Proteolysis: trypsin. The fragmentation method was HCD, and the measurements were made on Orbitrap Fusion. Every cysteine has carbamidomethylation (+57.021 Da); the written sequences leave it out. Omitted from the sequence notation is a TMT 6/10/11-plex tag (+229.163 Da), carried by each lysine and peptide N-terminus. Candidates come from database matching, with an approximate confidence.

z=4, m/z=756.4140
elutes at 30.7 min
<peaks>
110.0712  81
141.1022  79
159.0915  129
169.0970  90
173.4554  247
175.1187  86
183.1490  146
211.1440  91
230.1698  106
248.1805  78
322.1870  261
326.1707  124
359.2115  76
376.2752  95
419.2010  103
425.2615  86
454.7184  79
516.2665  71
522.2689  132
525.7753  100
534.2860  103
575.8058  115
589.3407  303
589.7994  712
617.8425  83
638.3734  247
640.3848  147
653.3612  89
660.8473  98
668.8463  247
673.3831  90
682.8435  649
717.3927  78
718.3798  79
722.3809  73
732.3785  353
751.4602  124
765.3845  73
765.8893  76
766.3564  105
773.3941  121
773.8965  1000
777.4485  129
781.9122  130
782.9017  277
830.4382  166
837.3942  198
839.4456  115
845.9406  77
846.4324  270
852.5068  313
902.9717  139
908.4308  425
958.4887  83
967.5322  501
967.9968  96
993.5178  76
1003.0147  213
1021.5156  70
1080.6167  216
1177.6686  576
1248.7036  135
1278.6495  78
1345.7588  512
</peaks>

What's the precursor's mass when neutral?
The neutral mass is 3021.627 Da, from (m/z − 1.00728) × 4.

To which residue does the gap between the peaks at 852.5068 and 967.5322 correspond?
The spacing comes out at 115.0254. That corresponds to aspartate (D), residue mass 115.0269.

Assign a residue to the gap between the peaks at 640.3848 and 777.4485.
A residue mass of 137.0589, that of histidine (H), matches the observed gap of 137.0637.

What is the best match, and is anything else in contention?
EPAIHSEGQWVTLPAPLDTINVHLR [secure, 99%]

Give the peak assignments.
110.0712 (imm(H)) | 141.1022 (internal PA-CO) | 159.0915 (imm(W)) | 169.0970 (internal PA) | 175.1187 (y1) | 183.1490 (internal LP-CO) | 211.1440 (internal LP) | 230.1698 (tag ion) | 322.1870 (internal AIH) | 326.1707 (internal PLD) | 359.2115 (b1) | 425.2615 (y3) | 525.7753 (b8++) | 589.3407 (y10++) | 589.7994 (b9++) | 638.3734 (y5) | 640.3848 (b4) | 673.3831 (y12++) | 682.8435 (b10++) | 732.3785 (b11++) | 751.4602 (y6) | 773.8965 (b12-H2O++) | 777.4485 (b5) | 782.9017 (b12++) | 830.4382 (b13-H2O++) | 839.4456 (b13++) | 852.5068 (y7) | 967.5322 (y8) | 993.5178 (b7) | 1080.6167 (y9) | 1177.6686 (y10) | 1248.7036 (y11) | 1345.7588 (y12)

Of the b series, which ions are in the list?
b1, b4, b5, b7, b8, b9, b10, b11, b12 and b13.

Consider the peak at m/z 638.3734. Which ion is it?
The peak at m/z 638.3734 is y5: the last 5 residues (NVHLR), charge 1+.

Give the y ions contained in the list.
y1, y3, y5, y6, y7, y8, y9, y10, y11 and y12.